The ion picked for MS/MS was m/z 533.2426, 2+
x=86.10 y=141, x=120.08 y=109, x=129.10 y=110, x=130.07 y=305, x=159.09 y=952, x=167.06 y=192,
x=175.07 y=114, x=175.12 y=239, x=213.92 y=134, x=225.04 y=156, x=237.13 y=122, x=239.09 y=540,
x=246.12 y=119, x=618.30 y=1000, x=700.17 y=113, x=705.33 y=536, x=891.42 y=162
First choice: SSWSPSVC(cam)R
Confidence: 0.99
Modifications: carbamidomethylation on C8
Mass error: -0.3 ppm
Matched intensity: 60%
Backbone bonds with an ion: 4 of 8
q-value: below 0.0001
Order not fixed by the main ion series: P5-C8
Assigned peaks: {"175.12": "y1 +R", "618.30": "y5", "705.33": "y6 +S", "891.42": "y7 +W", "175.07": "b2 +SS", "159.09": "imm(W)"}

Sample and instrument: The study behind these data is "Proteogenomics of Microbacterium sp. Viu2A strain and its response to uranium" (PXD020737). The analysed material came from Microbacterium sp. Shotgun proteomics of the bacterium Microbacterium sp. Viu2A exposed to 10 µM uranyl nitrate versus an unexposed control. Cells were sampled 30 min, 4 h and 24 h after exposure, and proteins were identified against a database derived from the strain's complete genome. Conditions of this sample: strain: Viu2A. enzyme=trypsin. Data acquired on Q Exactive HF.